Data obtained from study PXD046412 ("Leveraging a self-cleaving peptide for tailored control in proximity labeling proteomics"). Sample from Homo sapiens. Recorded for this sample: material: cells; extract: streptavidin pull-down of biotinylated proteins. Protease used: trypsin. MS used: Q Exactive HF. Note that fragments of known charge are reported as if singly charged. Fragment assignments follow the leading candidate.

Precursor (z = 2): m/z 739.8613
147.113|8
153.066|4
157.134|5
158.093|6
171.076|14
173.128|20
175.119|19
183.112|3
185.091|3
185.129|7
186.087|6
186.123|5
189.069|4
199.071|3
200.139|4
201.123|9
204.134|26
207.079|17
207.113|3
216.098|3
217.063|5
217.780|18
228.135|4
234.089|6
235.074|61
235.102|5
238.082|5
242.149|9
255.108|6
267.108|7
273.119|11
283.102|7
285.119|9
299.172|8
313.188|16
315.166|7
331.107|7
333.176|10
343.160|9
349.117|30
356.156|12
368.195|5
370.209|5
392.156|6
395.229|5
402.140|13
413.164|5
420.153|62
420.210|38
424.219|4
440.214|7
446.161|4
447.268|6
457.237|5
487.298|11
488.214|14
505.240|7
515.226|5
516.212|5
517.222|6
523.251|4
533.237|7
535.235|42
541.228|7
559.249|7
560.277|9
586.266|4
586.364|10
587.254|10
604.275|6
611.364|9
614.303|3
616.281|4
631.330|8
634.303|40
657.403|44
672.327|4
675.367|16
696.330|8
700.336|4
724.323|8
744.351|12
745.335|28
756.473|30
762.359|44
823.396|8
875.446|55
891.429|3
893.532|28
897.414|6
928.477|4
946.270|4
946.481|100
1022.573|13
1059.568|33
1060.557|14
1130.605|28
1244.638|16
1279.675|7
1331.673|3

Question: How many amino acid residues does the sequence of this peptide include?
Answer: 14 residues in total.

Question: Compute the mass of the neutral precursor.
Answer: 1477.708 Da; that is (m/z − 1.00728) times 2.

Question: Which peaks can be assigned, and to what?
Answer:
147.113 → y1 +K
204.134 → y2 +G
333.176 → y3 +E
420.210 → y4 +S
535.235 → y5 +D
634.303 → y6 +V
762.359 → y7 +Q
875.446 → y8 +I
946.481 → y9 +A
1059.568 → y10 +L
1130.605 → y11 +A
1244.638 → y12 +N
1331.673 → y13 +S
235.074 → b2 +M(+15.99)S
349.117 → b3 +N
420.153 → b4 +A
533.237 → b5 +L
604.275 → b6 +A
186.123 → y2-H2O
315.166 → y3-H2O
517.222 → y5-H2O
744.351 → y7-H2O
745.335 → y7-NH3
928.477 → y9-H2O
171.076 → b2-CH4SO
217.063 → b2-H2O
285.119 → b3-CH4SO
331.107 → b3-H2O
356.156 → b4-CH4SO
402.140 → b4-H2O
515.226 → b5-H2O
516.212 → b5-NH3
586.266 → b6-H2O
587.254 → b6-NH3
700.336 → b7-NH3
207.079 → a2
392.156 → a4
505.240 → a5
157.134 → int. AL-CO
158.093 → int. NA-CO
185.129 → int. AL
186.087 → int. NA
200.139 → int. QV-CO
228.135 → int. QV
242.149 → int. IQ
255.108 → int. SNA-H2O
273.119 → int. SNA
299.172 → int. NAL
313.188 → int. AIQ
343.160 → int. QVD
370.209 → int. NALA

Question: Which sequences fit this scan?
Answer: M(+15.99)SNALAIQVDSEGK 99%

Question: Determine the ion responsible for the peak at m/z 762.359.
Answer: That peak, m/z 762.359, is y7: the last 7 residues (QVDSEGK), charge 1+.

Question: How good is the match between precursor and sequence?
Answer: By calculation the m/z is 739.8614, which means an error of -0.1 ppm.